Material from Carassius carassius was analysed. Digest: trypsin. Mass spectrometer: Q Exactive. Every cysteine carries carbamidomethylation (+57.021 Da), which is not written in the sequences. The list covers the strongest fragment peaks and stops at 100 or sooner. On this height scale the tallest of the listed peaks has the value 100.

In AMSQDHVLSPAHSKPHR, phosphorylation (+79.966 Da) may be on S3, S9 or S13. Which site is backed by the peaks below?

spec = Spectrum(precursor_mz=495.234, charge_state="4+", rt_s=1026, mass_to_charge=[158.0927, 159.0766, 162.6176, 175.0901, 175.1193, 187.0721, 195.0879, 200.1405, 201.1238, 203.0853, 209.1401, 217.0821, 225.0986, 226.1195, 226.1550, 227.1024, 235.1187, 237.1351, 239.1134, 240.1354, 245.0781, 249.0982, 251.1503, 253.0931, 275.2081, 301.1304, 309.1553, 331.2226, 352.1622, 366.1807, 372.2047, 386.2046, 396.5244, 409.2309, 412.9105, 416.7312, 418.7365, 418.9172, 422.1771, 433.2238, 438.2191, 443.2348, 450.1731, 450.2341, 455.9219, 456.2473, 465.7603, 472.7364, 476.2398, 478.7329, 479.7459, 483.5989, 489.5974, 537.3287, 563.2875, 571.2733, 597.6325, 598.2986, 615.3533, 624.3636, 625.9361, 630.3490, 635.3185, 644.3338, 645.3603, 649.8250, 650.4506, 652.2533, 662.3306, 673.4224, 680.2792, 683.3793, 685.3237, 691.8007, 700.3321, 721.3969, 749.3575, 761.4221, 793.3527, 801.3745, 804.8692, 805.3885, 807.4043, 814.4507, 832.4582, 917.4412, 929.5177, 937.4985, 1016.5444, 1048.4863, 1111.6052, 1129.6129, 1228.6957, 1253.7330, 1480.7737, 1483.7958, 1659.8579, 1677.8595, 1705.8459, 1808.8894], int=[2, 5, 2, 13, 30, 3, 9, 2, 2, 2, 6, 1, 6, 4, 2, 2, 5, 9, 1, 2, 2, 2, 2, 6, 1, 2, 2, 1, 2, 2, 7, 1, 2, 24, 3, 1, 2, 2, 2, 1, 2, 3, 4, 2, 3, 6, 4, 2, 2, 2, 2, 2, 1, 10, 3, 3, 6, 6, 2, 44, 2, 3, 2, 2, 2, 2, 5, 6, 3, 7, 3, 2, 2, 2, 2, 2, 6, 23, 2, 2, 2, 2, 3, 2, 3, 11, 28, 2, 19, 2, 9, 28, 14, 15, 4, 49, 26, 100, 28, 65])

The assignment to S3 agrees with y9 at 1016.5444, y10 at 1129.6129 and y11 at 1228.6957, while the assignment to S9 does not. Ion evidence (y5 at 624.3636, y8 at 929.5177 and y10 at 1129.6129) fits S3, not S13. Localized to S3: AMS[Phospho]QDHVLSPAHSKPHR.

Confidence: 99%
Ion assignments:
175.1193	y1
409.2309	y3
537.3287	y4
624.3636	y5
761.4221	y6
832.4582	y7
416.7312	y7^2
929.5177	y8
1016.5444	y9
1129.6129	y10
1228.6957	y11
683.3793	y12^2
455.9219	y12^3
1480.7737	y13
203.0853	b2
158.0927	y1-NH3
372.2047	y6-H2O^2
814.4507	y7-H2O
456.2473	y8-H2O^2
1111.6052	y10-H2O
1677.8595	y15-H3PO4
1808.8894	y16-H3PO4
652.2533	b6-H3PO4
1048.4863	b10-H3PO4
1705.8459	b16-H3PO4
175.0901	a2
201.1238	LS internal
209.1401	HV-CO internal
225.0986	HS internal
226.1550	KP internal
235.1187	PH internal
237.1351	HV internal
253.0931	DH internal
352.1622	DHV internal